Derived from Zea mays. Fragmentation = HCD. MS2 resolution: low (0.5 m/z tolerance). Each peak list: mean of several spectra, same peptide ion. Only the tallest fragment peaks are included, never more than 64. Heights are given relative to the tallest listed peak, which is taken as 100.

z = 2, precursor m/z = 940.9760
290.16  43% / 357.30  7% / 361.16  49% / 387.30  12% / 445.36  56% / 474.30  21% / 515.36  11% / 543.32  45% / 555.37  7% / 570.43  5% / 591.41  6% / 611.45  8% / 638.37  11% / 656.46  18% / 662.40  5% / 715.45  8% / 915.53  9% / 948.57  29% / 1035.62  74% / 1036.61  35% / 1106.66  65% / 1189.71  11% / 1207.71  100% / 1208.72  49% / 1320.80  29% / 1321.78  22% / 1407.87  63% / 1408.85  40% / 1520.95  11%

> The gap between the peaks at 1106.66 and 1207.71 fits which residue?
Subtraction gives 101.05, which matches the residue mass of threonine (T) (101.05).

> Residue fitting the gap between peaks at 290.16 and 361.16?
The two peaks differ by 71.00; this matches alanine (A), residue mass 71.04.

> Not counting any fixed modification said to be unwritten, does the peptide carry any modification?
None to report.

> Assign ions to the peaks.
445.36 y4; 948.57 y9; 1035.62 y10 +S; 1106.66 y11 +A; 1207.71 y12 +T; 1320.80 y13 +L; 1407.87 y14 +S; 1520.95 y15 +L; 290.16 b3 +SSD; 361.16 b4 +A; 474.30 b5 +L; 1321.78 b14; 1189.71 y12-H2O; 543.32 b6-H2O; 656.46 b7-H2O; 915.53 b10-H2O; 1036.61 y10 M+1; 1208.72 y12 M+1; 1408.85 y14 M+1

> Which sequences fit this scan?
SSDALSLTASLTSSDGLQK 99%

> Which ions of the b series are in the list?
b3, b4, b5 and b14.

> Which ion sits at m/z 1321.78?
Assignment for m/z 1321.78: b14, i.e. the first 14 residues (SSDALSLTASLTSS), charge 1+.

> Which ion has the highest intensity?
The peak at m/z 1207.71 is assigned to y12, which represents the last 12 residues (TASLTSSDGLQK), charge 1+.